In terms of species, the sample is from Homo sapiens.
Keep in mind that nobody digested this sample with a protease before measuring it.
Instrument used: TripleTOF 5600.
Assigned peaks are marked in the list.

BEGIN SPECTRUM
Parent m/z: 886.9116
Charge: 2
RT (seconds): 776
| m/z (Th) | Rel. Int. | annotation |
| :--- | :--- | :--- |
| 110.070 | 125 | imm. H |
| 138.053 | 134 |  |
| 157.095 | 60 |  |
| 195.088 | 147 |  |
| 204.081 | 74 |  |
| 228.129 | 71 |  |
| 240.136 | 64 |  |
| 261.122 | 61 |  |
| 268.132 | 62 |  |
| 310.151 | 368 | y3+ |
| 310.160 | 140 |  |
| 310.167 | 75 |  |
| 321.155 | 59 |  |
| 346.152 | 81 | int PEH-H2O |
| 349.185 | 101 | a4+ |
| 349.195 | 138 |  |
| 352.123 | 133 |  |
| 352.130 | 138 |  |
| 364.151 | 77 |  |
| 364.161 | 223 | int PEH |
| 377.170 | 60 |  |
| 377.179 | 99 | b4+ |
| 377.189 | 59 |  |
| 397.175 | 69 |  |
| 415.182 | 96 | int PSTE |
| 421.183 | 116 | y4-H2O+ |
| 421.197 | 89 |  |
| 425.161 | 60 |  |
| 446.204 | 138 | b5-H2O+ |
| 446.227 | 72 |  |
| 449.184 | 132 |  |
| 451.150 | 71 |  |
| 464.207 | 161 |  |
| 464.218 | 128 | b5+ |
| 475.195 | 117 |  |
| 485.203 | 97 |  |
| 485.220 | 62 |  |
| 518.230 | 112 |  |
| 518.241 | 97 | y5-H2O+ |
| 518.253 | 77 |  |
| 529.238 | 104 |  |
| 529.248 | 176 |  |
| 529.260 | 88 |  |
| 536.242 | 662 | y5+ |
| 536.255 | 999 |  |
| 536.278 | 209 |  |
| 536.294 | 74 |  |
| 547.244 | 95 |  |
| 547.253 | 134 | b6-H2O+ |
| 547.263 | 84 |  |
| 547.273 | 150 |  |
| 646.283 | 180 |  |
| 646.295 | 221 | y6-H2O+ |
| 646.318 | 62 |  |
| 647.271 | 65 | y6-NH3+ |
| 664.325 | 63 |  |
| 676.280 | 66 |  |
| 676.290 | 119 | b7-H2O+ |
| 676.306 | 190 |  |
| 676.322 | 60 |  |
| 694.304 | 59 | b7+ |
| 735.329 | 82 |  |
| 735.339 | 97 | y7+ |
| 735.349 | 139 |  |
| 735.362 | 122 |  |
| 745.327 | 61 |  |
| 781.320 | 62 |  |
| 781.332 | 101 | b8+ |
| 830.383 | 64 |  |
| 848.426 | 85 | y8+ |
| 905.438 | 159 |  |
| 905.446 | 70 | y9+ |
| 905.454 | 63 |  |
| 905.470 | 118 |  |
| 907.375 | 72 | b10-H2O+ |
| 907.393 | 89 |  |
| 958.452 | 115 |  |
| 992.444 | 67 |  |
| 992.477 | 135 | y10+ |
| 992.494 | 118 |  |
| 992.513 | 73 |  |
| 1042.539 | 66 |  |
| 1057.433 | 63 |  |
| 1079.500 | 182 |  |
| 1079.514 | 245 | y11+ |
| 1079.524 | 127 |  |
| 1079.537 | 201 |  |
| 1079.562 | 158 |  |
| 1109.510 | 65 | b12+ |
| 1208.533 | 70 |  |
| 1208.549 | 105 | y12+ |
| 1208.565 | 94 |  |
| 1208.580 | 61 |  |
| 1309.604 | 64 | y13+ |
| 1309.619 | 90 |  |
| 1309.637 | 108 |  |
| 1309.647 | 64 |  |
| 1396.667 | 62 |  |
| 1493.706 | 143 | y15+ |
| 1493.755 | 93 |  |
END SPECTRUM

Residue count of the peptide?
18 residues in total.

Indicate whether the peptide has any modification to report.
Yes. Modification(s): cyclisation to pyroglutamate on the N-terminus.

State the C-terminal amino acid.
Proline [P].

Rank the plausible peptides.
(pyro)-QPAPSTESSGLAQPEHGP
Est. probability: 99%

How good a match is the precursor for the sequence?
Calculation gives m/z 886.9079, hence an error of +4.1 ppm.

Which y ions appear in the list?
y3, y5, y7, y8, y9, y10, y11, y12, y13 and y15.